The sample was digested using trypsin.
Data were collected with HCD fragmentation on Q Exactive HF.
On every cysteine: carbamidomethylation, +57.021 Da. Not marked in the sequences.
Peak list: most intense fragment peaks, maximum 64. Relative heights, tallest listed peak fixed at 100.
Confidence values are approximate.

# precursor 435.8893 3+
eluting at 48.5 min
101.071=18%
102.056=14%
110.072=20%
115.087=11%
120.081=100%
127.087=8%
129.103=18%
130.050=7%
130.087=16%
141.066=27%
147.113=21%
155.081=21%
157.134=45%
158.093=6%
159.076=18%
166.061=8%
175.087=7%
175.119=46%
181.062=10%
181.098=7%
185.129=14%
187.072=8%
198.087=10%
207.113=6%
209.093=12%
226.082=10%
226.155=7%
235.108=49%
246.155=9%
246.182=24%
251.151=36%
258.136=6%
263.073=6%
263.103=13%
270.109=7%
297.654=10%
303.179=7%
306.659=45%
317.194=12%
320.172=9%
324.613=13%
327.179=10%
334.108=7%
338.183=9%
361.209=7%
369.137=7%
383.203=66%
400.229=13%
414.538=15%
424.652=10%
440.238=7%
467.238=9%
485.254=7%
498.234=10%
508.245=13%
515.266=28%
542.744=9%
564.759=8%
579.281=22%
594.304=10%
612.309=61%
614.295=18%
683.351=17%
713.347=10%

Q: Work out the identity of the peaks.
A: [(147.113, "y1"), (246.182, "y2"), (361.209, "y3"), (508.245, "y4"), (579.281, "y5"), (251.151, "b2"), (338.183, "b3"), (485.254, "b4"), (614.295, "b5"), (129.103, "y1-H2O"), (130.087, "y1-NH3"), (320.172, "b3-H2O"), (467.238, "b4-H2O"), (334.108, "int(AM[Oxidation]D)"), (102.056, "imm E"), (110.072, "imm H"), (120.081, "imm F")]

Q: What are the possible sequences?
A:
- LHSFELAM[Oxidation]DVK [firm]

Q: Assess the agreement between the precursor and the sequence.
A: Theoretical m/z 435.8884; mass error +2.0 ppm.

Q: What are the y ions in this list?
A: y1, y2, y3, y4 and y5.

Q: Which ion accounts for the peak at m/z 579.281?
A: m/z 579.281 is due to y5, that is, the last 5 residues (AMDVK), charge 1+.